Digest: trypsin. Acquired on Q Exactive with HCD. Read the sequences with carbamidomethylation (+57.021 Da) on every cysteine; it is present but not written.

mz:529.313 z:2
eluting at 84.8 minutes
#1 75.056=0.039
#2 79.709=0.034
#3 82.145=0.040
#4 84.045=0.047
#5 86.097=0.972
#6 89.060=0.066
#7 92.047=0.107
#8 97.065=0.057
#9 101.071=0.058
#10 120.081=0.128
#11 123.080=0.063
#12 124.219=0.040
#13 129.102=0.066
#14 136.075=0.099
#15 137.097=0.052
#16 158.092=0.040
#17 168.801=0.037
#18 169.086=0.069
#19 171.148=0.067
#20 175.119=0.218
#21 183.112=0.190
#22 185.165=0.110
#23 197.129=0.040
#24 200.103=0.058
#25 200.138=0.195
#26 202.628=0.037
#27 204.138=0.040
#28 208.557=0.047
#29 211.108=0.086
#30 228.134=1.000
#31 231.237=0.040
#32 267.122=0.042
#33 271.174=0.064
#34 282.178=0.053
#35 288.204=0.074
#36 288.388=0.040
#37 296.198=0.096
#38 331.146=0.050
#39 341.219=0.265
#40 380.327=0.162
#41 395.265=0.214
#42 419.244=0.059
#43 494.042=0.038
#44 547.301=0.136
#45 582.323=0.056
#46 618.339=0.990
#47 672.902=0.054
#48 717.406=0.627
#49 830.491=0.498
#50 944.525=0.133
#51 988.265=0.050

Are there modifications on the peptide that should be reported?
Negative.

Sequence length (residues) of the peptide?
Its length is 9 residues.

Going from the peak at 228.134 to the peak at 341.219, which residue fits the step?
The observed gap, 113.085, agrees with the residue mass of leucine or isoleucine (L/I), 113.084.

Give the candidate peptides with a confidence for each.
LNLVAQMIR 99%

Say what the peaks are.
- 84.045: immonium Q-NH3
- 86.097: immonium L/I
- 101.071: immonium Q
- 158.092: y1-NH3
- 175.119: y1
- 200.103: internal AQ
- 200.138: a2
- 211.108: b2-NH3
- 228.134: b2
- 271.174: y2-NH3
- 288.204: y2
- 331.146: internal AQM
- 341.219: b3
- 419.244: y3
- 547.301: y4
- 618.339: y5
- 717.406: y6
- 830.491: y7
- 944.525: y8